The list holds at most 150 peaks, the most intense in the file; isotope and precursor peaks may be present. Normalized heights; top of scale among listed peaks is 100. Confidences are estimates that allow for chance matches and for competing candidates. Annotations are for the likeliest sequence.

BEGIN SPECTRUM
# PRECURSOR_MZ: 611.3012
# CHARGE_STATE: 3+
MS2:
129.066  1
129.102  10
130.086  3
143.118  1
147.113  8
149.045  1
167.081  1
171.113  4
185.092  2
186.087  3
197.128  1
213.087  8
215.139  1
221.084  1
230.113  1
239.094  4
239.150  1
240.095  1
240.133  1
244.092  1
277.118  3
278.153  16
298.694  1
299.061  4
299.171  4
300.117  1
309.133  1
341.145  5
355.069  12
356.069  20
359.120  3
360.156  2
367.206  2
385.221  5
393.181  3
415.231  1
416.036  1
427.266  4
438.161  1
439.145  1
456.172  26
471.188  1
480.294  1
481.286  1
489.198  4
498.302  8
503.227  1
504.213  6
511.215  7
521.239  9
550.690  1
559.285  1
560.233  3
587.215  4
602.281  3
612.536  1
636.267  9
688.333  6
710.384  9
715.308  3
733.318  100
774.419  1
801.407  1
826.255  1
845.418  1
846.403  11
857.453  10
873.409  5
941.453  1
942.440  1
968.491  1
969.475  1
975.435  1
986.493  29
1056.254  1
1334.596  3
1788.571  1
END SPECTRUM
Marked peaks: y1 (147.113) | y2 (278.153) | y3 (393.181) | y4 (521.239) | y5 (636.267) | y6 (733.318) | y7 (846.403) | y11 (1334.596) | b2 (171.113) | b3 (299.171) | b4 (427.266) | b5 (498.302) | b7 (710.384) | b8 (857.453) | b9 (986.493) | y1-H2O (129.102) | y1-NH3 (130.086) | y4-H2O (503.227) | y4-NH3 (504.213) | y6-H2O (715.308) | b5-H2O (480.294) | b9-H2O (968.491) | b9-NH3 (969.475) | a2 (143.118) | int(PD-CO) (185.092) | int(GQ) (186.087) | int(PD) (213.087) | int(DQ) (244.092) | int(FE) (277.118) | int(PDQ) (341.145) | int(DQD) (359.120) | int(PDF) (360.156) | int(GQKA) (385.221) | int(PDQD) (456.172) | int(PDFE) (489.198) | int(PDQDM) (587.215) | int(PDFEL) (602.281)
Peptide matches:
* IGQKAPDFELPDQDMK (confidence 99%)
PTMs: none; Molecular formula: C80H126N20O27S; Error: -0.2 ppm; Bonds covered: 13 of 15; Protein match: Alkyl hydroperoxide reductase (NVIE_013750, A0A060HG58); Protein positions: 20-35; Protein's organism: Nitrososphaera viennensis; Residues whose order the peaks leave open: I1-G2, P6-D7

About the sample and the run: The sample material stems from Nitrososphaera viennensis EN76. Proteolysis was carried out with trypsin. Analysis was carried out on Q Exactive Plus. Processing: isotope clusters collapsed and converted to charge 1; other peaks left as measured.